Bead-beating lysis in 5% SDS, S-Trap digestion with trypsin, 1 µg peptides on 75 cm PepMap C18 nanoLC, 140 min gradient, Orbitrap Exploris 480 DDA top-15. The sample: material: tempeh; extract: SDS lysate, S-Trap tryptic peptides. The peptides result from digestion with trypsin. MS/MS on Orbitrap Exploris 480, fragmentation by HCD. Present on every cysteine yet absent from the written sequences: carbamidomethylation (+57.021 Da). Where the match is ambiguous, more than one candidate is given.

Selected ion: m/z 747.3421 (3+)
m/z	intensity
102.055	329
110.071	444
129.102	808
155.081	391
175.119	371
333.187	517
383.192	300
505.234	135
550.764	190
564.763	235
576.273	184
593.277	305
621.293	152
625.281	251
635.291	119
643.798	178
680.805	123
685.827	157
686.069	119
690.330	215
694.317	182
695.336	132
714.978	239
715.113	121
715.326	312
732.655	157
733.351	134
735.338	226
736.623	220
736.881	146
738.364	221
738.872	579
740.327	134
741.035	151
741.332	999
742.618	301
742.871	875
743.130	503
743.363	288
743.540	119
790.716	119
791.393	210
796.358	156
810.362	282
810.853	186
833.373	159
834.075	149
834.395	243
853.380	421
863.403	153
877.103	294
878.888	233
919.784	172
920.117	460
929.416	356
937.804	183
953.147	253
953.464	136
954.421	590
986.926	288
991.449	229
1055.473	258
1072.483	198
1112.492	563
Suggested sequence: PGIDTHNQQHGTTGGYAGDTGR
Estimated probability: 99%
Lower-ranked matches: none found
PTMs: none
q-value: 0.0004
Neutral mass: 2239.004 Da
Peptide ends: one end was not made by the enzyme
Stretches of unproven order: P1-G2, G15-Y16, G18-D19, T20-G21
Interpreted peaks: 110.071 = imm. H | 155.081 = b2 | 175.119 = y1 | 333.187 = y3 | 383.192 = b4 | 505.234 = y5 | 564.763 = b10 2+ | 576.273 = y6 | 593.277 = b11 2+ | 621.293 = b6 | 625.281 = y13 2+ | 635.291 = b12-NH3 2+ | 643.798 = b12 2+ | 680.805 = y14-NH3 2+ | 694.317 = b13 2+ | 735.338 = b7 | 741.332 = precursor-H2O 3+ | 796.358 = y8 | 810.362 = y16 2+ | 853.380 = y9 | 863.403 = b8 | 878.888 = y17 2+ | 929.416 = y18 2+ | 954.421 = y10 | 986.926 = y19 2+ | 991.449 = b9 | 1055.473 = y11 | 1112.492 = y12